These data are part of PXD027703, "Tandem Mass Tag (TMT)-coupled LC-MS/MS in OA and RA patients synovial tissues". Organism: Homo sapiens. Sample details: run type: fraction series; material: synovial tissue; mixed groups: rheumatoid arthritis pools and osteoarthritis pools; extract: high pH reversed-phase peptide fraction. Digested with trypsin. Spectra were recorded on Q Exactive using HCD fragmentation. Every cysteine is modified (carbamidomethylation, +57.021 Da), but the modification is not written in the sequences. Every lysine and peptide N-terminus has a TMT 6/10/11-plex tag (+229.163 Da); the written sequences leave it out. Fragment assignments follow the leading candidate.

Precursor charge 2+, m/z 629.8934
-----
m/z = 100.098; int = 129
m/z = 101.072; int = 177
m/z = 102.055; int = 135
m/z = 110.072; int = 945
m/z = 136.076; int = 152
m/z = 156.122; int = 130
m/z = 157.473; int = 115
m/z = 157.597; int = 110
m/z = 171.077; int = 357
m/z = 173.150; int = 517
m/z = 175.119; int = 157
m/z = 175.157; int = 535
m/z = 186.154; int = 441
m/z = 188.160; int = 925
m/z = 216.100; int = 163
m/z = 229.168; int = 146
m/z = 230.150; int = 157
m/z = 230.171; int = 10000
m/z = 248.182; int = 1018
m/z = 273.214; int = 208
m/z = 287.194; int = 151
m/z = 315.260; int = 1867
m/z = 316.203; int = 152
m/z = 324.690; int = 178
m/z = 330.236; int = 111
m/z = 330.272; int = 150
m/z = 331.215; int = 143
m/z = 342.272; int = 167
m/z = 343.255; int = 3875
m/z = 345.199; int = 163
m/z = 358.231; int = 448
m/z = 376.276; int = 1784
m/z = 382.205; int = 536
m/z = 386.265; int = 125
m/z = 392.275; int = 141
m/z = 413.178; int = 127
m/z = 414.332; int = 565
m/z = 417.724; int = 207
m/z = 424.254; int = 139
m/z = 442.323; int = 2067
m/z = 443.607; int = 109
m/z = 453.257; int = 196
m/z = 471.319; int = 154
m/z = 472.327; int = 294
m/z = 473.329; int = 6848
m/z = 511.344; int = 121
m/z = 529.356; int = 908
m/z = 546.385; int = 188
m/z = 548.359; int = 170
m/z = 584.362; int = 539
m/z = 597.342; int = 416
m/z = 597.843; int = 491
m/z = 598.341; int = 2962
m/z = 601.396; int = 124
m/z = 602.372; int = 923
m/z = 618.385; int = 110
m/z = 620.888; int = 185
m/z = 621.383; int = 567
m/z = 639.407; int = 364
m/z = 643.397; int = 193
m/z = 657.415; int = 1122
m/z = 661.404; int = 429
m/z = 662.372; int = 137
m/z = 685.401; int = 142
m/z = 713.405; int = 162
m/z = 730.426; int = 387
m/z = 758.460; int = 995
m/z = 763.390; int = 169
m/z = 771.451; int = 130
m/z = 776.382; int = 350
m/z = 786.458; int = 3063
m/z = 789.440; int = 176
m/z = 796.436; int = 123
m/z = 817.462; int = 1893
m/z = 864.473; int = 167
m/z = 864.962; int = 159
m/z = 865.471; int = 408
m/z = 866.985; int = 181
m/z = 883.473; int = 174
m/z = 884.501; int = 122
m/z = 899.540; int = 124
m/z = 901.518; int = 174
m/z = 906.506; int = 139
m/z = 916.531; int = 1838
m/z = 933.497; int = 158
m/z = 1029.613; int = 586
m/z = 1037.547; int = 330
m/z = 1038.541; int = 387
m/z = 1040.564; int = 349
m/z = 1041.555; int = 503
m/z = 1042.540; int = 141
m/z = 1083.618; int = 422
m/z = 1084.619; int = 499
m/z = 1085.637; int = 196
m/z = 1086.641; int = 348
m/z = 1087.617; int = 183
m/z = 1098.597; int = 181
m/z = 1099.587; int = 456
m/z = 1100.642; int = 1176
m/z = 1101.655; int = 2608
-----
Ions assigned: 101.072 = imm. Q; 102.055 = imm. E; 216.100 = int(SQ); 230.171 = whole tag; 315.260 = a1+; 343.255 = b1+; 376.276 = y1+; 414.332 = a2+; 442.323 = b2+; 473.329 = y2+; 511.344 = b3-H2O+; 529.356 = b3+; 584.362 = y3-H2O+; 602.372 = y3+; 620.888 = parent-H2O++; 621.383 = parent-NH3++; 639.407 = b4-H2O+; 657.415 = b4+; 713.405 = y4-NH3+; 730.426 = y4+; 758.460 = a5+; 786.458 = b5+; 817.462 = y5+; 916.531 = y6+
Top hit: LVSQEPK
Estimated confidence: firm, 99%
Other contenders: none
Molecular formula: C51[13C]8H101N11[15N]2O16
Calculated mass: 1257.7698 Da
Share of listed intensity explained: 61%
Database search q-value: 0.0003
Order not shown by the fragments: none